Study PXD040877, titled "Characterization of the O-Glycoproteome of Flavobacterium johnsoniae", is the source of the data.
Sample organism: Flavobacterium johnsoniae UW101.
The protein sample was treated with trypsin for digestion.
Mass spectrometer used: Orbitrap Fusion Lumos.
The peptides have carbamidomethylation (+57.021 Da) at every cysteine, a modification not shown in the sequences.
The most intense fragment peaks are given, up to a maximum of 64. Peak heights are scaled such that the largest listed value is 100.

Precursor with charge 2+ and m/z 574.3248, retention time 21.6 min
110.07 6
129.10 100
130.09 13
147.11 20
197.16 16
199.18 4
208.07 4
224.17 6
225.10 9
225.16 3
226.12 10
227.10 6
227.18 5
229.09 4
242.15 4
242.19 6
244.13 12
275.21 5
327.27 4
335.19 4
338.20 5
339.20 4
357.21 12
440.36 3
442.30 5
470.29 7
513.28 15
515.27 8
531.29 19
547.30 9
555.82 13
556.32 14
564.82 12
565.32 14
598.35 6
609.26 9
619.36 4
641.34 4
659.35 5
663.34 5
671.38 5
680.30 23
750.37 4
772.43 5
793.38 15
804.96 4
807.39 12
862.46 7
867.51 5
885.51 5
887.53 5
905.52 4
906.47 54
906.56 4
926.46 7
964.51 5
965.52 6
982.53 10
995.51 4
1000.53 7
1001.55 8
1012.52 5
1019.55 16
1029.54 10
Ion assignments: 147.11 is y1; 335.19 is y3; 609.26 is y5; 680.30 is y6; 793.38 is y7; 906.47 is y8; 1019.55 is y9; 242.19 is b2; 1001.55 is b9; 129.10 is y1-H2O; 130.09 is y1-NH3; 224.17 is b2-H2O; 225.16 is b2-NH3; 327.27 is a3; 565.32 is prec-H2O++
Proposed sequence: KILIACNSTK
Reliability: 99%
Mods: only the fixed ones
Elemental formula: C49H90N14O15S
Calculated mass: 1146.6431 Da
Intensity explained: 46%
Cleavages seen: 7 of 9
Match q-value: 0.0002
Protein: Peptidase family S9B, dipeptidylpeptidase IV domain protein (Fjoh_1419, A5FK22)
Taxon: Flavobacterium johnsoniae
Neutral mass: 1146.635 Da
Residues the ladder does not order: C6-N7, S8-T9